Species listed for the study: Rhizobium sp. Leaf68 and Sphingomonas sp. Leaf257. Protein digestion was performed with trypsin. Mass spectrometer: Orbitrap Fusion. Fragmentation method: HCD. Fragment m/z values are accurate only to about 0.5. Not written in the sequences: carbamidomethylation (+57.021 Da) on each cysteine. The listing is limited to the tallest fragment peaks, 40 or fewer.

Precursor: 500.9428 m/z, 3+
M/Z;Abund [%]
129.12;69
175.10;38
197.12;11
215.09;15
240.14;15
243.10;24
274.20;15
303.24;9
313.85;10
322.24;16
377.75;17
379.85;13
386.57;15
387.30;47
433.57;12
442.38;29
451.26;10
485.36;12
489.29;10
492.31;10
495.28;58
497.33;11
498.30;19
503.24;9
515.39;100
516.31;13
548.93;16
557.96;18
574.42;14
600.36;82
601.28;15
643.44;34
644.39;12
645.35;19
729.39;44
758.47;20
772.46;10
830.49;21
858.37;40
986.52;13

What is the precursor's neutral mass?
1499.807 Da, from (m/z − 1.00728) × 3.

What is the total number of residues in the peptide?
It has 13 residues.

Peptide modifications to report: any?
None.

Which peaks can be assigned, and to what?
y1	175.10
y2	274.20
y3	387.30
y4	515.39
y5	643.44
y5^2	322.24
y6	772.46
y7^2	451.26
b5^2	243.10
b6	600.36
b7	729.39
b8	858.37
b9	986.52
b10^2	557.96
y4-H2O	497.33
y4-NH3	498.30
y6-H2O^2	377.75
y7-H2O^2	442.38
b2-NH3	197.12
b10-H2O^2	548.93
precursor-H2O^3	495.28
y4 isotope	516.31
b6 isotope	601.28

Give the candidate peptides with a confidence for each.
#1 GRLSADEEKQIVR (confident)

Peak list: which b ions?
b5, b6, b7, b8, b9 and b10.